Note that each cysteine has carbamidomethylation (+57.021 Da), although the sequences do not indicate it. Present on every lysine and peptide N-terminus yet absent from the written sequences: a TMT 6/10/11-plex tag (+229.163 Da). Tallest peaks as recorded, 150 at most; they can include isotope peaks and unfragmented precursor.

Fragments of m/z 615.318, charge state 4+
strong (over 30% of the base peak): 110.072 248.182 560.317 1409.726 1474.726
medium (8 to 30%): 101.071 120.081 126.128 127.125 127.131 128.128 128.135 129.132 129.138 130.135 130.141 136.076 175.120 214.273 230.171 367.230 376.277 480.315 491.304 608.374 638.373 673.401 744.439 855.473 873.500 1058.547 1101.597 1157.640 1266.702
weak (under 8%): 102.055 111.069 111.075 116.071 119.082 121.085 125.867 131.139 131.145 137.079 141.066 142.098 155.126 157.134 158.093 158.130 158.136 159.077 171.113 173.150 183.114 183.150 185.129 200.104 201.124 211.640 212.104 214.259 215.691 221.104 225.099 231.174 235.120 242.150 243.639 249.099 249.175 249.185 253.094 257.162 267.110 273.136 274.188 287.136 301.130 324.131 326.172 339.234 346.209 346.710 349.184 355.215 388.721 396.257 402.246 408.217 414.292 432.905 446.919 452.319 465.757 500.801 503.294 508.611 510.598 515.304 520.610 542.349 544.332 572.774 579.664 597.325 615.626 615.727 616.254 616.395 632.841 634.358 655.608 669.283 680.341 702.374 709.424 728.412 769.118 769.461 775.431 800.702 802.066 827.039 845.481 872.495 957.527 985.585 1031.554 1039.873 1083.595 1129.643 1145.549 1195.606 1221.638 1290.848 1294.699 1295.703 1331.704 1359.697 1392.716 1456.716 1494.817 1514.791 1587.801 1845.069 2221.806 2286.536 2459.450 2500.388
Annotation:
mz,ion
376.277,y1 +K
491.304,y2 +D
638.373,y3 +F
775.431,y4 +H
367.230,b1 +H
480.315,b2 +L
608.374,b3 +Q
709.424,b4 +T
355.215,b4^2
1058.547,b7 +YGE
1195.606,b8 +H
346.209,b4-H2O^2
339.234,a1
452.319,a2
324.131,internal-GEH
326.172,internal-PLD
101.071,immonium Q
102.055,immonium E
110.072,immonium H
120.081,immonium F
136.076,immonium Y
230.171,tag ion
126.128,reporter ion
127.125,reporter ion
127.131,reporter ion
128.128,reporter ion
128.135,reporter ion
129.132,reporter ion
129.138,reporter ion
130.135,reporter ion
130.141,reporter ion
131.139,reporter ion
131.145,reporter ion
111.075,immonium H isotope
121.085,immonium F isotope
137.079,immonium Y isotope
231.174,tag ion isotope
Assignment: HLQTYGEHYPLDHFDK, near certain
Formula: C108[13C]8H166N26[15N]2O31
Theoretical neutral mass: 2457.2483 Da
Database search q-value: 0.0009
Source protein: 2-oxoisovalerate dehydrogenase subunit alpha, mitochondrial (BCKDHA, P12694)
Position in protein: 430-445
Taxon: Homo sapiens

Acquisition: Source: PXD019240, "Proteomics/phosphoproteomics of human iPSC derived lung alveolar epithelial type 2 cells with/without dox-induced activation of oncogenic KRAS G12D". Sampled organism(s): Homo sapiens. Conditions of this sample: strain: iPSC line with NKX2-1 GFP and SFTPC tdTomato reporters; material: iPSC-derived alveolar epithelial type 2 cells; genotype: doxycycline-inducible KRAS G12D in AAVS1; extract: whole proteome; tmt mix: doxycycline vs vehicle. Protease used: trypsin. Mass spectrometer used: Q Exactive HF-X. Peaks come from MaxQuant's processed lists, in which most multiply charged fragments are given as 1+.